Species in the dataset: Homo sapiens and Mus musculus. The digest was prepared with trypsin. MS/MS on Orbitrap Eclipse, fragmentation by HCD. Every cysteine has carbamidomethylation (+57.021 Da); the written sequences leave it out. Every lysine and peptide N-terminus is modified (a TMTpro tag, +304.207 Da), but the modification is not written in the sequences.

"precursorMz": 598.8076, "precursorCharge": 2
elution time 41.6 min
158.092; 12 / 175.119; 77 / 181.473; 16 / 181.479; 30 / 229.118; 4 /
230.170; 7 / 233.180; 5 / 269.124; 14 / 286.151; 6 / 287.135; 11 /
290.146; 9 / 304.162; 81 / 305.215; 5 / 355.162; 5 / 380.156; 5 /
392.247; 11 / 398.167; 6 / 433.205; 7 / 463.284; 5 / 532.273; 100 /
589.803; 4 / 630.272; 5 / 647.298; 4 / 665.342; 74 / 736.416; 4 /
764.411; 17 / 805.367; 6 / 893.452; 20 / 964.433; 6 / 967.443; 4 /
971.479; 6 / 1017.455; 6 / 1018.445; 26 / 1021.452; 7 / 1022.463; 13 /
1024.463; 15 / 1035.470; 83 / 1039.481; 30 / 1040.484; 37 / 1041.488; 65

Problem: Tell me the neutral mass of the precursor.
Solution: First m/z − 1.00728, then × 2: 1195.601 Da.

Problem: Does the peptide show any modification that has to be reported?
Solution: No reportable modification.

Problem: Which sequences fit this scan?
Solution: SASDVEER
Match probability: 0.99

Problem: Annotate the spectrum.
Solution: 158.092 is y1-NH3; 175.119 is y1; 229.118 is int VE; 286.151 is y2-H2O; 287.135 is y2-NH3; 304.162 is y2; 305.215 is cleaved tag; 392.247 is b1; 433.205 is y3; 463.284 is b2; 532.273 is y4; 589.803 is p-H2O^2; 630.272 is y5-NH3; 647.298 is y5; 665.342 is b4; 736.416 is a5; 764.411 is b5; 805.367 is y7; 893.452 is b6

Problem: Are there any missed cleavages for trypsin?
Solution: Missed sites: 0.